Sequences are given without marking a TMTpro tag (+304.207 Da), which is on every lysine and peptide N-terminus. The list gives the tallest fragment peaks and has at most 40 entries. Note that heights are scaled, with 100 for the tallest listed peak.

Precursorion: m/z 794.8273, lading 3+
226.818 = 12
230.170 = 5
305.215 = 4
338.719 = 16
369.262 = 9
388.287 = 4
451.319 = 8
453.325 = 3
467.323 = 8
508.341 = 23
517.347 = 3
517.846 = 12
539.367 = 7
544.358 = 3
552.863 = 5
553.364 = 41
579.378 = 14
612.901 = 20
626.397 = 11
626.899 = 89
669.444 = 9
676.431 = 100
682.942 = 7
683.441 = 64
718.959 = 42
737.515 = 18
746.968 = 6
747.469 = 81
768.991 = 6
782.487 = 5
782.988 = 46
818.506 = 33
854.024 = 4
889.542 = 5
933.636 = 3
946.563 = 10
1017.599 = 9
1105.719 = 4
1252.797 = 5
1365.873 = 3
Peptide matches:
1) KPVTAFIAGAAAPAGK (99%)
Calculated mass: 2381.4616 Da; Backbone bonds with an ion: 14 of 15; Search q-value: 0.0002; Neutral mass: 2381.460 Da; Residues whose order the peaks leave open: P2-V3
Explained peaks:
305.215	intact tag
338.719	y4++
369.262	b1++
451.319	y1
467.323	b3++
508.341	y2
517.846	b4++
544.358	b5-H2O++
553.364	b5++
579.378	y3
626.899	b6++
676.431	y4
683.441	b7++
718.959	b8++
737.515	b1
747.469	y5
782.988	b10++
818.506	y6
854.024	b12++
889.542	y7
933.636	b3
946.563	y8
1017.599	y9
1105.719	b5
1252.797	b6
1365.873	b7

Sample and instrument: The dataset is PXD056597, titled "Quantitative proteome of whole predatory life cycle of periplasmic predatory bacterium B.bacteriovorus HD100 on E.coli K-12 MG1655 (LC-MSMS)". This one is from Bdellovibrio bacteriovorus HD100. Experimental condition: strain: HD100 and K-12 MG1655; material: cell pellet; genotype: wild type; medium: Ca/HEPES buffer. Proteolysis: trypsin. The instrument in this experiment was Orbitrap Fusion Lumos.